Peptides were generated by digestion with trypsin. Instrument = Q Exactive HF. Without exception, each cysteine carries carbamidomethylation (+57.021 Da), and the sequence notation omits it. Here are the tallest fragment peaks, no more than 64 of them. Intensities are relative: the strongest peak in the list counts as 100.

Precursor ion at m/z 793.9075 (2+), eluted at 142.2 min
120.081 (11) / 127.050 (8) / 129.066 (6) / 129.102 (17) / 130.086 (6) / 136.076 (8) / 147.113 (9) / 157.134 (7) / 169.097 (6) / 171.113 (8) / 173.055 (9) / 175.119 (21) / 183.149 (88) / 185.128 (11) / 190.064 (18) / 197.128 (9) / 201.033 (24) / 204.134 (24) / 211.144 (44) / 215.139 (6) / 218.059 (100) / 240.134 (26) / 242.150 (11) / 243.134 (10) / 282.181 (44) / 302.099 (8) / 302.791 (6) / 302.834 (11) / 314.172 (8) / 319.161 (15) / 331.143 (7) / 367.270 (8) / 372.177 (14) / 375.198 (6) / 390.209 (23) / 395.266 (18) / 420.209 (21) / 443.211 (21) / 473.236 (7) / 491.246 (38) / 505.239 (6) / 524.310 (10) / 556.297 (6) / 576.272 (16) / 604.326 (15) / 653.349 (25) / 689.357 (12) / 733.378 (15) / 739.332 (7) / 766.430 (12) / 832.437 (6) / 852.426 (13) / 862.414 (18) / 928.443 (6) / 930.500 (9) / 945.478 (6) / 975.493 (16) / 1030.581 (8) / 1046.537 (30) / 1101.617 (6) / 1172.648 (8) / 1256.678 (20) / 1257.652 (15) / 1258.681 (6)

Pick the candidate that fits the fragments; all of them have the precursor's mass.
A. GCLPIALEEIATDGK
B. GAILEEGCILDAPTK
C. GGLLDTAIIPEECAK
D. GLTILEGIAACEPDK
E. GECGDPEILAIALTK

Select A (GCLPIALEEIATDGK).

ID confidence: secure, 99%
What each peak is:
ion	m/z
y(1)	147.113
y(2)	204.134
y(3)	319.161
y(4)	420.209
y(5)	491.246
y(6)	604.326
y(7)	733.378
y(8)	862.414
y(9)	975.493
y(10)	1046.537
y(12)	1256.678
b(2)	218.059
b(3)	331.143
y(1)-H2O	129.102
y(1)-NH3	130.086
y(5)-H2O	473.236
a(2)	190.064
int(PIA)	282.181
int(ALE)	314.172
int(LEE)	372.177
int(LPIA)	395.266
int(ALEE)	443.211
int(PIALE)	524.310
int(PIALEE)	653.349